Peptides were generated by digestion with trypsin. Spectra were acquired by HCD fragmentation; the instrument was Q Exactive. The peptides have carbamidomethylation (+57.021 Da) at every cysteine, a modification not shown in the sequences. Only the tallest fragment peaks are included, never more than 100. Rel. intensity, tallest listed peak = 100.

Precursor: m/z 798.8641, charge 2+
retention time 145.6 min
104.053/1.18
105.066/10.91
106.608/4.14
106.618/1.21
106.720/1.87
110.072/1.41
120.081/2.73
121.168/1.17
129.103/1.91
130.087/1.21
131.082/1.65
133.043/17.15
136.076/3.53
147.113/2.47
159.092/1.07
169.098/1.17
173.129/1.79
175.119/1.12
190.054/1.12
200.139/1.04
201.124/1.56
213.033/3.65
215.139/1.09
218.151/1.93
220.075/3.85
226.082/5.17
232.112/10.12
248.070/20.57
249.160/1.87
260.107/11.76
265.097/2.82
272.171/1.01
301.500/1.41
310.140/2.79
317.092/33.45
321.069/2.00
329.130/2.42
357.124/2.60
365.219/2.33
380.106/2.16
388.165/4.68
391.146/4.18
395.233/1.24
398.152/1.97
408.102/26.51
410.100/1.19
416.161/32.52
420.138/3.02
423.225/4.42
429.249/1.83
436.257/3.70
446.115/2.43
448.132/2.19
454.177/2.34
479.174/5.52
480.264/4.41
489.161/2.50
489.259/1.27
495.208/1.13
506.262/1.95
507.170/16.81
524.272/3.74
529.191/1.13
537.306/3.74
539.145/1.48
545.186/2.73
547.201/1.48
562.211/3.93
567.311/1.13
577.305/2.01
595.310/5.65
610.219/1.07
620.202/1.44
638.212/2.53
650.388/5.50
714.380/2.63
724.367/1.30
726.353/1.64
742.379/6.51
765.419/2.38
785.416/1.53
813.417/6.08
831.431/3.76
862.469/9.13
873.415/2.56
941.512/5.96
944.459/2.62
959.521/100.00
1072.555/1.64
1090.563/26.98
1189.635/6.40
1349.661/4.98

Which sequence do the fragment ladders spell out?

Since the precursor at m/z 798.8641 has charge 2+, its neutral mass is 1595.714 Da.

y-ion ladder, read starting at the C-terminus, from H2O plus a proton (19.018):
y1 147.113: +128.095 = K
y2 218.151: +71.038 = A
y3 365.219: +147.068 = F
y4 436.257: +71.038 = A
y5 537.306: +101.049 = T
y6 650.388: +113.082 = L/I
y7 765.419: +115.031 = D
y8 862.469: +97.050 = P
y9 959.521: +97.052 = P
y10 1090.563: +131.042 = M
y11 1189.635: +99.072 = V
y12 1349.661: +160.026 = C(+57.02)
From the last y ion to the intact peptide (MH+): 247.06 = a gap (could be C(+57.02) + S, in either order)

b fragments, read from the N-terminus, starting with one proton (1.007):
b2 248.070: +247.063 = a gap (could be C(+57.02) + S, in either order)
b3 408.102: +160.032 = C(+57.02)
b4 507.170: +99.068 = V
b5 638.212: +131.042 = M

So far the sequence reads [gap 247.063]CVMPPDLTAFAK, with masses in place of the unread parts. L is written for L/I.

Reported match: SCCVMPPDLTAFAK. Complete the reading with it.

247.063 = SC[+57.0215] (calculated 247.063)
Its calculated mass is 1595.715 Da, and the precursor gives 1595.714.

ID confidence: 0.99
Assigned peaks: 147.113: y1 | 218.151: y2 | 365.219: y3 | 436.257: y4 | 537.306: y5 | 650.388: y6 | 765.419: y7 | 862.469: y8 | 959.521: y9 | 480.264: y9++ | 1090.563: y10 | 1189.635: y11 | 1349.661: y12 | 248.070: b2 | 408.102: b3 | 507.170: b4 | 638.212: b5 | 129.103: y1-H2O | 130.087: y1-NH3 | 200.139: y2-H2O | 201.124: y2-NH3 | 423.225: y8-NH3++ | 941.512: y9-H2O | 1072.555: y10-H2O | 489.161: b4-H2O | 620.202: b5-H2O | 220.075: a2 | 380.106: a3 | 479.174: a4 | 610.219: a5 | 215.139: int LT | 232.112: int CV-CO | 260.107: int CV | 310.140: int PPD | 321.069: int CC | 391.146: int CVM | 420.138: int CCV | 524.272: int PPDLT | 595.310: int PPDLTA | 104.053: immonium M | 120.081: immonium F | 133.043: immonium C(cam)